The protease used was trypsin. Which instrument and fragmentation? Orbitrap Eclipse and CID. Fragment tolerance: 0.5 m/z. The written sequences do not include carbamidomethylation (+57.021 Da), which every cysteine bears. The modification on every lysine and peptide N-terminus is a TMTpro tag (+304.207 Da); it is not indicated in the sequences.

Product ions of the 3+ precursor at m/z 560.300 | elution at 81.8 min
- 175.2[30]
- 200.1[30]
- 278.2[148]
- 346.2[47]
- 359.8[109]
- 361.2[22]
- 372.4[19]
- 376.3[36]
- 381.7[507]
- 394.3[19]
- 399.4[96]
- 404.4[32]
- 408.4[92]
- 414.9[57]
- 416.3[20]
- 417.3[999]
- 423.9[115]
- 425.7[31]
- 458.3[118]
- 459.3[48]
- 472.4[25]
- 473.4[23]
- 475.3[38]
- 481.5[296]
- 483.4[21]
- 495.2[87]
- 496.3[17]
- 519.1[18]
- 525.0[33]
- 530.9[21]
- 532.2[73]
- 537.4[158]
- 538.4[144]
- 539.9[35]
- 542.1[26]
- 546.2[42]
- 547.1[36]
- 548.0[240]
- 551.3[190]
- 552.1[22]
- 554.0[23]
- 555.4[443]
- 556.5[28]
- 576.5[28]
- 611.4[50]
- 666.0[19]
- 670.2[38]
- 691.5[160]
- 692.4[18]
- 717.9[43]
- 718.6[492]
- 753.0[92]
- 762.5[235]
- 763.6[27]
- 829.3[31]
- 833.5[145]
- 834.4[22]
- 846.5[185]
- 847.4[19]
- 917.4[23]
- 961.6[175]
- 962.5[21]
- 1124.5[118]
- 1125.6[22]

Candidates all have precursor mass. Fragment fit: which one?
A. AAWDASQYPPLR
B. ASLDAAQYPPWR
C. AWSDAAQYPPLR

Best fit: B

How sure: confident, 99%
Peak identities:
  175.2 y1
  278.2 y4++
  359.8 y5++
  361.2 y2
  376.3 b1
  381.7 b5++
  408.4 b6-H2O++
  417.3 b6++
  423.9 y6++
  458.3 y3
  472.4 b7-H2O++
  481.5 b7++
  495.2 y8++
  537.4 y4-H2O
  555.4 y4
  556.5 y4 iso1
  576.5 b3
  611.4 b9++
  691.5 b4
  692.4 b4 iso1
  718.6 y5
  753.0 b11++
  762.5 b5
  763.6 b5 iso1
  833.5 b6
  834.4 b6 iso1
  846.5 y6
  847.4 y6 iso1
  917.4 y7
  961.6 b7
  962.5 b7 iso1
  1124.5 b8
  1125.6 b8 iso1